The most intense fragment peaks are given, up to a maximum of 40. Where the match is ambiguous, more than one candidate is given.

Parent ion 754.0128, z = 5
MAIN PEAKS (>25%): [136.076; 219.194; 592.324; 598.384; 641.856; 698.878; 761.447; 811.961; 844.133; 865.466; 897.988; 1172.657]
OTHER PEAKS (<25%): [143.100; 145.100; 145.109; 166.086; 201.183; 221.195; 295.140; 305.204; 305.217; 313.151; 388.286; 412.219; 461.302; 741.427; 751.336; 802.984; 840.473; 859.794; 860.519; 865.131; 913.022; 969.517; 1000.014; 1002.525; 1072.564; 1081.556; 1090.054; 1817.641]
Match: (itraq8)-DDTDK(itraq8)VGGLLGDM(ox)GYK(itraq8)PSQVYK(itraq8)F
Estimated confidence: 99%
Could also be: n/a
Mods: an iTRAQ 8-plex tag on the N-terminus, an iTRAQ 8-plex tag on K5, oxidation on M13, an iTRAQ 8-plex tag on K16 and an iTRAQ 8-plex tag on K22
Observed mass: 3765.028 Da
Fragment annotation: y1 at 166.09; y2 at 598.38; y3 at 761.45; y4 at 860.52; y7 at 1172.66; y8++ at 802.98; y10++ at 913.02; y13++ at 1072.56; b4 at 751.34; b5++ at 592.32; b6++ at 641.86; b8++ at 698.88; b10++ at 811.96; b11++ at 840.47; b12++ at 897.99; b14++ at 1000.01; b16+++ at 865.47; b19+++ at 969.52; internal-PSQ-H2O at 295.14; internal-PSQ at 313.15; internal-PSQV at 412.22; imm(Y) at 136.08; tag ion at 305.22

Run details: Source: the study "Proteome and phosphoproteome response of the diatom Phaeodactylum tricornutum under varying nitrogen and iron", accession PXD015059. Sampled organism(s): Phaeodactylum tricornutum. The sample: material: cells; fraction: fraction 2. For these measurements the instrument was LTQ Orbitrap Velos.